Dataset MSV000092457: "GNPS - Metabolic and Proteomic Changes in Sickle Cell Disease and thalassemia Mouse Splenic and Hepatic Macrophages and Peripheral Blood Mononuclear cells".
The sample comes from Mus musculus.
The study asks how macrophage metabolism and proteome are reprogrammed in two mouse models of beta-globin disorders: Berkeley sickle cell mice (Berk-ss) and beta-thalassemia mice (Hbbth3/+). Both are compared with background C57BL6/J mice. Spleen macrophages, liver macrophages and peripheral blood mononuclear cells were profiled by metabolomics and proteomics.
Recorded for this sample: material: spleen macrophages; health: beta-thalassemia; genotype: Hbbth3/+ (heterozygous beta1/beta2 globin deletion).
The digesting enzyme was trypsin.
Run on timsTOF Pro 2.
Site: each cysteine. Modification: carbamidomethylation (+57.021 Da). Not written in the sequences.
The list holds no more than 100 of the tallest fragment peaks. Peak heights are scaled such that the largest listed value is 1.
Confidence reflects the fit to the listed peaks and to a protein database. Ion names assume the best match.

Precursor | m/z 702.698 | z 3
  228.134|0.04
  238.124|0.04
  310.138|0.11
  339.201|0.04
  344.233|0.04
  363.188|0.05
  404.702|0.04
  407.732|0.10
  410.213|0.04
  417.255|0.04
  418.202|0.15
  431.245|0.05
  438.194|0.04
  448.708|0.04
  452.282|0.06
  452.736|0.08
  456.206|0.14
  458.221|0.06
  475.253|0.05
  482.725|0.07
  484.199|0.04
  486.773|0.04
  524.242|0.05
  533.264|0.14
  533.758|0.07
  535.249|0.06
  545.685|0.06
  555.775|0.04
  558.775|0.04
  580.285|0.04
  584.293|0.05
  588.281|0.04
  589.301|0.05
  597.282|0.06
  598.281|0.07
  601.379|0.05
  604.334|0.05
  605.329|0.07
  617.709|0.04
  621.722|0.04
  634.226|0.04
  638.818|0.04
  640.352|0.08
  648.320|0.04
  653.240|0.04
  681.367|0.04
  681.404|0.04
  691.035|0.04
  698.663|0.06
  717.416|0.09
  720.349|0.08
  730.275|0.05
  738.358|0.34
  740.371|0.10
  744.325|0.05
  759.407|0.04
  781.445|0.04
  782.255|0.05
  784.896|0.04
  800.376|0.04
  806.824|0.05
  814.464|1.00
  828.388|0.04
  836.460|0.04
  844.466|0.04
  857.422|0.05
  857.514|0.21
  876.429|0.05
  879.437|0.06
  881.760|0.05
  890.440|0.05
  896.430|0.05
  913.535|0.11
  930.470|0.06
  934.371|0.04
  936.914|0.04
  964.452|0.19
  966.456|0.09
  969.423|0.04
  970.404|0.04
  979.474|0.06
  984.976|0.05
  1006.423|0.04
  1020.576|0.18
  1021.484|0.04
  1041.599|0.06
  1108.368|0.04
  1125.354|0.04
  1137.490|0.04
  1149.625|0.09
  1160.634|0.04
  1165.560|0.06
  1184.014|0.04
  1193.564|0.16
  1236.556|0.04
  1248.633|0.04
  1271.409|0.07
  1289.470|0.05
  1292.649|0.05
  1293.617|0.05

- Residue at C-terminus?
  K, that is, lysine.

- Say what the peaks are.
  363.188 y3 | 604.334 y5 | 717.416 y6 | 814.464 y7 | 407.732 y7++ | 913.535 y8 | 1041.599 y9 | 580.285 b4 | 738.358 b6 | 418.202 b7++ | 964.452 b8 | 482.725 b8++ | 1193.564 b10 | 597.282 b10++ | 1292.649 b11 | 720.349 b6-H2O | 524.242 b9-H2O++ | 588.281 b10-H2O++ | 1165.560 a10 | 339.201 int PLQ | 456.206 int PETQ

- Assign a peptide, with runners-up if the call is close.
  FRFEASPETQVPLQLESK
Posterior probability: 0.99

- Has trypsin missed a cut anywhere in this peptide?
  Cleavage did not occur after R2; the total is 1.

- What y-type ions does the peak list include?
  y3, y5, y6, y7, y8 and y9.

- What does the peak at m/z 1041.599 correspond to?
  m/z 1041.599 represents y9, namely the last 9 residues (QVPLQLESK), charge 1+.